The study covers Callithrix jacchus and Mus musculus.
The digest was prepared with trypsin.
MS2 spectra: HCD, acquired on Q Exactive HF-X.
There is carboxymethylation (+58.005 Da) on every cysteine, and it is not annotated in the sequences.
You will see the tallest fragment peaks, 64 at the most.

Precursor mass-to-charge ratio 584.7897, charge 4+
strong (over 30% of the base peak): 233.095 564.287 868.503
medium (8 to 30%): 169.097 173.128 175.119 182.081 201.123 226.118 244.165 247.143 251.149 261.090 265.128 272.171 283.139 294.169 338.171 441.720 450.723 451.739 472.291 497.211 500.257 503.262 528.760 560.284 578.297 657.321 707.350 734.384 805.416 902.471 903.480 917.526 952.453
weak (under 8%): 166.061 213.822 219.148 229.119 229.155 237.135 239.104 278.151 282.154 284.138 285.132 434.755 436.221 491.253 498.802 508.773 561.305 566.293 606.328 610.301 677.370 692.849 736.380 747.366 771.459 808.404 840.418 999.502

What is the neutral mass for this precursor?
2335.130 Da, where the mass equals 4 times (m/z − 1.00728).

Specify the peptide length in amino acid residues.
The peptide has 21 residues.

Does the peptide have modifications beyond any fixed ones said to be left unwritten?
No modification to report.

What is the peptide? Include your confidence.
  HRPHEVGSVQWAGSTFGPMQK | firm

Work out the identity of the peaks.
[(503.262, "y4"), (560.284, "y5"), (707.350, "y6"), (808.404, "y7"), (952.453, "y9"), (840.418, "y16 2+"), (294.169, "b2"), (657.321, "b5"), (450.723, "b8 2+"), (999.502, "b9"), (500.257, "b9 2+"), (564.287, "b10 2+"), (692.849, "b12 2+"), (441.720, "b8-H2O 2+"), (491.253, "b9-H2O 2+")]
Apparently also in the isolation window: CVVHIHTPAGAAVSAMK [z=3] - b2 261.090, y2 278.151, y4 436.221, y6 606.328, b5 610.301, y8 734.384, y9 805.416, y10 902.471